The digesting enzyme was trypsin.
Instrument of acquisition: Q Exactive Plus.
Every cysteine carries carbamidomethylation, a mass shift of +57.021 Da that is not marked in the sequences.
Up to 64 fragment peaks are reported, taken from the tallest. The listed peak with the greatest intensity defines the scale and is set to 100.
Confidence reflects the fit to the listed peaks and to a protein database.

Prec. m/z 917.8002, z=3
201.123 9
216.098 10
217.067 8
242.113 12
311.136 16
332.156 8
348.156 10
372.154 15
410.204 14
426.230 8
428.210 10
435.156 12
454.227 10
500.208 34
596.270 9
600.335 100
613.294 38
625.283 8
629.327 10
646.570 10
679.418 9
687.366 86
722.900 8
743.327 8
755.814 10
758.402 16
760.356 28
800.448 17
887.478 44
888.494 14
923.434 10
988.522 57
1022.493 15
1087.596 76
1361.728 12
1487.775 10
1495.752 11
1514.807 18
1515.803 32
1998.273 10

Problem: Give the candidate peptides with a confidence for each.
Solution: NEQQLFYVSQPGSSVVTSLSPGEAVK - almost certain

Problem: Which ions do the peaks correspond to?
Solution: VT internal (201.12); a2+ (216.10); PGS internal (242.11); FY internal (311.14); b3+ (372.15); FYV internal (410.20); PGEAV internal (454.23); b4+ (500.21); b5-NH3+ (596.27); y6+ (600.34); b5+ (613.29); y7+ (687.37); b6-NH3+ (743.33); b6+ (760.36); y8+ (800.45); y9+ (887.48); b7+ (923.43); y10+ (988.52); b8+ (1022.49); y11+ (1087.60); y16+ (1514.81); y16+ iso1 (1515.80)